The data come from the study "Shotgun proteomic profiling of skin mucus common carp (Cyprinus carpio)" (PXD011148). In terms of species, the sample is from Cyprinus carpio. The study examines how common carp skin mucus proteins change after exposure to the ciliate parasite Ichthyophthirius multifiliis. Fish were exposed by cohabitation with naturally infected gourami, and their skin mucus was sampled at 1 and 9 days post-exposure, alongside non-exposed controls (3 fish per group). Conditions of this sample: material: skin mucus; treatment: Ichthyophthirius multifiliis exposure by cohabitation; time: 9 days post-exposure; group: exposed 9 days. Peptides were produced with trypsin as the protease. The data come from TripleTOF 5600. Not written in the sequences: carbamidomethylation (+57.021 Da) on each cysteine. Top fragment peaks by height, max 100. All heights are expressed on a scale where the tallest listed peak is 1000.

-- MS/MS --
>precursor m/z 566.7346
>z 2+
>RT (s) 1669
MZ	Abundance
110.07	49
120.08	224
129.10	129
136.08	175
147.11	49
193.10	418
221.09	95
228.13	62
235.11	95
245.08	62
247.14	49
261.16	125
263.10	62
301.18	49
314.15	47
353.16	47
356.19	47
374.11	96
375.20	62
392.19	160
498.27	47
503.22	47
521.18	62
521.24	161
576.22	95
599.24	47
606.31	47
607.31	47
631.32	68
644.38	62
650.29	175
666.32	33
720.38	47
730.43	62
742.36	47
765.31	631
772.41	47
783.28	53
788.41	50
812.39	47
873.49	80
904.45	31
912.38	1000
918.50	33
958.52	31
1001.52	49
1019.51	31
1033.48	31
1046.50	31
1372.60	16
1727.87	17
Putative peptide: GYFDEEMNK 0.99
Mods: none; Formula: C49H69N11O18S; Theoretical neutral mass: 1131.4543 Da; Bond coverage: 7 of 8; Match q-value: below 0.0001; Measured neutral mass: 1131.455 Da
Peak labels: 120.08 Imm-F; 147.11 y(1); 193.10 a(2); 221.09 b(2); 245.08 int. DE; 261.16 y(2); 392.19 y(3); 503.22 y(4)-H2O; 521.18 int. FDEE; 521.24 y(4); 650.29 y(5); 765.31 y(6); 912.38 y(7)